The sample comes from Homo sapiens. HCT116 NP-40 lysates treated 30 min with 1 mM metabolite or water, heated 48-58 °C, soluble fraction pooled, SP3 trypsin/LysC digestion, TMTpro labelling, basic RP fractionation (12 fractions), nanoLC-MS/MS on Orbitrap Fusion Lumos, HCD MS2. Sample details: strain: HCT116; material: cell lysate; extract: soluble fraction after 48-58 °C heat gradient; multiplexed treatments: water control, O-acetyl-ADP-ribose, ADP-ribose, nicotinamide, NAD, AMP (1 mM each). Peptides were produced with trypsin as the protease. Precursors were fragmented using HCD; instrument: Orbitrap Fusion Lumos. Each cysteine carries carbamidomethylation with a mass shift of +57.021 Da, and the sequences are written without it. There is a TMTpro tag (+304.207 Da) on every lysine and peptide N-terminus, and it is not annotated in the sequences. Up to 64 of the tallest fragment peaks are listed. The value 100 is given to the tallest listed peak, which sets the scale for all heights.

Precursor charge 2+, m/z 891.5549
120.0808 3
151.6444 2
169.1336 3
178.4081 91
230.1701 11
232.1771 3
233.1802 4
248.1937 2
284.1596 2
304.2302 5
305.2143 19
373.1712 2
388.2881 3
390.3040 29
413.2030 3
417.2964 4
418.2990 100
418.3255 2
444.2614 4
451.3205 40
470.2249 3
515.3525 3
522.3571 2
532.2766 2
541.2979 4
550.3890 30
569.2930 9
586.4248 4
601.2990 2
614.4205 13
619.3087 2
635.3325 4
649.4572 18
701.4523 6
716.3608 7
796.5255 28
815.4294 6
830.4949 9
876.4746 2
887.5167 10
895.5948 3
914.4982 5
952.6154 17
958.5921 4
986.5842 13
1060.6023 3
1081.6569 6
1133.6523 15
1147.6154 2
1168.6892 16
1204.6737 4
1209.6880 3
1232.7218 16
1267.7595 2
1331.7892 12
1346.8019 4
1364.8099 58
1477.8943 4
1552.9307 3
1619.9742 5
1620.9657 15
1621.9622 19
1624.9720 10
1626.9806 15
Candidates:
* LPVSEGVFVVK [high]
Chemical formula: C72[13C]14H142N14[15N]4O21; Theoretical neutral mass: 1781.0948 Da; Source protein: Lysosomal alpha-mannosidase (MAN2B1, O00754); Residues: 528-538; Protein's organism: Homo sapiens; Neutral mass: 1781.095 Da; Order not fixed by the main ion series: none
Marked peaks: immonium F (120.0808) | PVS internal (284.1596) | tag ion (305.2143) | VSEG internal (373.1712) | a1 (390.3040) | PVSE internal (413.2030) | b1 (418.2990) | y1 (451.3205) | PVSEG internal (470.2249) | b2 (515.3525) | y2 (550.3890) | PVSEGV internal (569.2930) | a3 (586.4248) | b3 (614.4205) | y3 (649.4572) | b4 (701.4523) | y4 (796.5255) | b5 (830.4949) | b6 (887.5167) | y5 (895.5948) | y6 (952.6154) | a7 (958.5921) | b7 (986.5842) | y7 (1081.6569) | b8 (1133.6523) | y8 (1168.6892) | b9 (1232.7218) | y9 (1267.7595) | b10 (1331.7892) | y10-H2O (1346.8019) | y10 (1364.8099)